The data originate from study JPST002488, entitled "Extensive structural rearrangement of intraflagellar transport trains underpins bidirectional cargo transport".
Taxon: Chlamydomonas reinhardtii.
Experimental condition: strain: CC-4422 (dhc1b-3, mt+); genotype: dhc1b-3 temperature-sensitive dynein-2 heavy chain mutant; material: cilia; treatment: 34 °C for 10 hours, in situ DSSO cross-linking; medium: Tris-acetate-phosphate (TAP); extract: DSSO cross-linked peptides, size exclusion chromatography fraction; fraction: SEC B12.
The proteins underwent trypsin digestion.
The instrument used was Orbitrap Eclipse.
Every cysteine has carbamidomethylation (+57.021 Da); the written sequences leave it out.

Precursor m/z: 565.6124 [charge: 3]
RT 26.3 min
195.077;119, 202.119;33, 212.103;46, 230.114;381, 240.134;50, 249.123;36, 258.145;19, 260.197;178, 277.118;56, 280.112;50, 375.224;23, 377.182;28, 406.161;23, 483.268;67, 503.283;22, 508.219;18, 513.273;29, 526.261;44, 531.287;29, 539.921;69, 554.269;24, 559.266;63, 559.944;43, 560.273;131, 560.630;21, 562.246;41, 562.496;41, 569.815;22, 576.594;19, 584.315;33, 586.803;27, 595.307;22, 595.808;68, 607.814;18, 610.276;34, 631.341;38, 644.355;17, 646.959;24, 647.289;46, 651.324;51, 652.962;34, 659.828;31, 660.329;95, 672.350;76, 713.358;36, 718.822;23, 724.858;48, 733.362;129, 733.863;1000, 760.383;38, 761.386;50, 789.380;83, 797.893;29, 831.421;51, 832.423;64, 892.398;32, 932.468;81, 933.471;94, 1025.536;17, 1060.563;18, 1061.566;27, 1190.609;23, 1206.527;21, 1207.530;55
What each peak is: b2 = 230.114 | y2 = 260.197 | y12 2+ = 733.362 | y8 isotope = 933.471 | y8 = 932.468 | y7 = 831.421 | b2-H2O = 212.103 | y5 = 631.341 | y6 = 760.383 | a2 = 202.119 | y11 2+ = 659.828 | b3 = 377.182 | int FEE = 406.161 | y3 = 375.224 | y10 2+ = 595.307 | y4 = 503.283 | y9 = 1060.563
Call: TQFEEKTAEQQDLK, probability 0.99
PTMs: none
Molecular formula: C72H115N19O28
Theoretical neutral mass: 1693.8159 Da
Precursor error: -0.3 ppm
Bonds covered: 11 of 13
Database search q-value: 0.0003
Order taken from the database: T1-Q2, L13-K14